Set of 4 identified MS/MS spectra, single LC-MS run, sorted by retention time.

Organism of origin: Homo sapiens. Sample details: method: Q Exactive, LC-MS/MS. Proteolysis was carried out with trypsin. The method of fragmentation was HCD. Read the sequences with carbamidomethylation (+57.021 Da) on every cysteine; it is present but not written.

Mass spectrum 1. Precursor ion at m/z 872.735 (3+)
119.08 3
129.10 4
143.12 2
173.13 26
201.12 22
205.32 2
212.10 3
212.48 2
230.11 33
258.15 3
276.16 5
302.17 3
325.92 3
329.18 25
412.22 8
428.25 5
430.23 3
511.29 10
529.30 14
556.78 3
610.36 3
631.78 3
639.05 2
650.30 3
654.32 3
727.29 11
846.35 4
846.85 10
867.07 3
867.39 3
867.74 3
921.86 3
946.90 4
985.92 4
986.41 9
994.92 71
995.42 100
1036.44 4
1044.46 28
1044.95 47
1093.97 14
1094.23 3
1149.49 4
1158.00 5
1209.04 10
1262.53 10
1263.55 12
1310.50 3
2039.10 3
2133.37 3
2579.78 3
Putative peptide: TVTQVVPAEGQEN(+0.98)GQREEEEEEK [85%] / TVTQVVPAEGQ(+0.98)ENGQREEEEEEK [5%]
Calculated monoisotopic mass: 2615.1835 Da
Backbone bonds with an ion: 8 of 22
What each peak is, taking the likeliest candidate: 995.42 [y17++ 13C] | 994.92 [y17++] | 230.11 [internal-TQ] | 1044.46 [y18++] | 173.13 [a2] | 329.18 [internal-VTQ] | 201.12 [b2] | 529.30 [b5] | 1093.97 [y19++] | 1262.53 [y10] | 511.29 [b5-H2O] | 986.41 [y17-NH3++] | 412.22 [b4-H2O] | 276.16 [y2] | 1158.00 [y20++] | 428.25 [internal-VTQV] | 129.10 [y1-H2O] | 846.35 [y14++] | 1149.49 [y20-NH3++] | 985.92 [y17-H2O++] | 867.07 [precursor-NH3+++] | 212.10 [internal-TQ-H2O] | 258.15 [y2-H2O] | 631.78 [y10++] | 610.36 [b6-H2O] | 430.23 [b4] | 302.17 [b3]

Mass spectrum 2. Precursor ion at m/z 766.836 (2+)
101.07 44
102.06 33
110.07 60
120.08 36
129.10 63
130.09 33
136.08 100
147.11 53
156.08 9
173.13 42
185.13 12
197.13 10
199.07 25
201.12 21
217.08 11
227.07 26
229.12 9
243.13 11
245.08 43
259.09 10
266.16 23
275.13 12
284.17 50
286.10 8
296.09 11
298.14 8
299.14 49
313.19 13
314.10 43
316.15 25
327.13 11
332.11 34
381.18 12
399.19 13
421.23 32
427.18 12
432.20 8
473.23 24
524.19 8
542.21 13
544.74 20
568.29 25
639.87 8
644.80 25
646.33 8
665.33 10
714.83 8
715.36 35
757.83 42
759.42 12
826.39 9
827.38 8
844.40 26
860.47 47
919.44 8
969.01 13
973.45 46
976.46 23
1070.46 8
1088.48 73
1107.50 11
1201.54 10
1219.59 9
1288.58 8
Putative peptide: EDSLDEEFFHHK [99%]
Calculated monoisotopic mass: 1531.6579 Da
Backbone bonds with an ion: 10 of 11
What each peak is: 1088.48 [y8] | 129.10 [y1-H2O] | 110.07 [immonium H] | 147.11 [y1] | 284.17 [y2] | 973.45 [y7] | 245.08 [b2] | 314.10 [b3-H2O] | 173.13 [internal-SL-CO] | 757.83 [precursor-H2O++] | 120.08 [immonium F] | 715.36 [y5] | 332.11 [b3] | 130.09 [y1-NH3] | 102.06 [a1] | 421.23 [y3] | 227.07 [b2-H2O] | 844.40 [y6] | 316.15 [internal-DSL] | 644.80 [y10++] | 568.29 [y4] | 266.16 [y2-H2O] | 201.12 [internal-SL] | 544.74 [y8++] | 542.21 [b5-H2O] | 275.13 [internal-HH] | 427.18 [b4-H2O] | 217.08 [a2] | 259.09 [internal-EE] | 229.12 [internal-LD] | 826.39 [y6-H2O] | 298.14 [internal-DSL-H2O] | 827.38 [y6-NH3] | 1288.58 [y10] | 432.20 [internal-FFH] | 1070.46 [y8-H2O]

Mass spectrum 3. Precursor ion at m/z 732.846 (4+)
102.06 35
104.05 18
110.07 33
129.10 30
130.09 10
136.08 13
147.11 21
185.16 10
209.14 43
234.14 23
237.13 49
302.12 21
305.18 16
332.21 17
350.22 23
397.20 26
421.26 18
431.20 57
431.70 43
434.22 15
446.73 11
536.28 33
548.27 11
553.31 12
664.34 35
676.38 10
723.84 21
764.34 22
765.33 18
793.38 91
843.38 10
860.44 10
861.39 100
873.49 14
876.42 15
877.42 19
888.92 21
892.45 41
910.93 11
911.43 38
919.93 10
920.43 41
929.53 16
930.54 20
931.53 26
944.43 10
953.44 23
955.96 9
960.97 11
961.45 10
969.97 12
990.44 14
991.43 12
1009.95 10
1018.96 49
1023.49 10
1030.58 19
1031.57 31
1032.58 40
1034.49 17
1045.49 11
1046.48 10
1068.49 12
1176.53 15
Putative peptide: HVIADQEVMETN(+0.98)RVESVEPSENEASK [99%]
Calculated monoisotopic mass: 2927.3455 Da
Backbone bonds with an ion: 19 of 25
What each peak is: 861.39 [y8] | 793.38 [b7] | 431.20 [y8++] | 237.13 [b2] | 1018.96 [y18++] | 209.14 [a2] | 892.45 [b8] | 920.43 [b16++] | 911.43 [b16-H2O++] | 664.34 [b6] | 102.06 [immonium E] | 536.28 [b5] | 110.07 [immonium H] | 129.10 [y1-H2O] | 397.20 [b7++] | 350.22 [b3] | 953.44 [y17++] | 234.14 [y2] | 764.34 [y7] | 147.11 [y1] | 888.92 [y16++] | 104.05 [immonium M] | 421.26 [b4] | 1034.49 [b18++] | 332.21 [b3-H2O] | 305.18 [y3] | 434.22 [y4] | 1176.53 [y11] | 990.44 [y9] | 969.97 [b17++] | 1068.49 [y19++] | 446.73 [b8++] | 548.27 [y5] | 960.97 [b17-H2O++] | 961.45 [b17-NH3++] | 130.09 [y1-NH3] | 1023.49 [b9] | 1009.95 [y18-H2O++] | 944.43 [y17-H2O++] | 843.38 [y8-H2O]

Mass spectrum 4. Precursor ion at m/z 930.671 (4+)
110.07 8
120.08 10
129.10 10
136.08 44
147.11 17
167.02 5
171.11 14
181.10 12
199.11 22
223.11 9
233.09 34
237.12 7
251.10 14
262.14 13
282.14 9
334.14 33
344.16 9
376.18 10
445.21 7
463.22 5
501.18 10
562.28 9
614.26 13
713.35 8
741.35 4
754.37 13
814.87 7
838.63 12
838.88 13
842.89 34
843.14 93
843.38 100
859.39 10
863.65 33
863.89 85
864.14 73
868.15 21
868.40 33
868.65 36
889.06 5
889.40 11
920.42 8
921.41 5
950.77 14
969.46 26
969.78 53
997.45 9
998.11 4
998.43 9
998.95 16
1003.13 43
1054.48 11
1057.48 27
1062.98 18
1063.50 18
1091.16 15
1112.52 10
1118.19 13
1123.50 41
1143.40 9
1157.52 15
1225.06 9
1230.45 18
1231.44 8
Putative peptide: YSTPTYTGGQSESHVQSASEDTVTERVEMSVNDK [90%]
Calculated monoisotopic mass: 3718.6541 Da
Backbone bonds with an ion: 14 of 33
What each peak is: 843.38 [y31++++ 13C2] | 843.14 [y31++++ 13C] | 136.08 [immonium Y] | 1003.13 [y28+++] | 1123.50 [y31+++] | 868.65 [y32++++ 13C2] | 842.89 [y31++++] | 233.09 [b2-H2O] | 868.40 [y32++++ 13C] | 334.14 [b3-H2O] | 1057.48 [y29+++] | 969.46 [y27+++] | 868.15 [y32++++] | 1062.98 [y19++] | 147.11 [y1] | 998.95 [y18++] | 1091.16 [y30+++] | 251.10 [b2] | 754.37 [y13++] | 262.14 [y2] | 1054.48 [y19-NH3++] | 376.18 [y3] | 1112.52 [y20++] | 129.10 [y1-H2O] | 223.11 [a2] | 562.28 [y5] | 110.07 [immonium H] | 463.22 [internal-TPTY]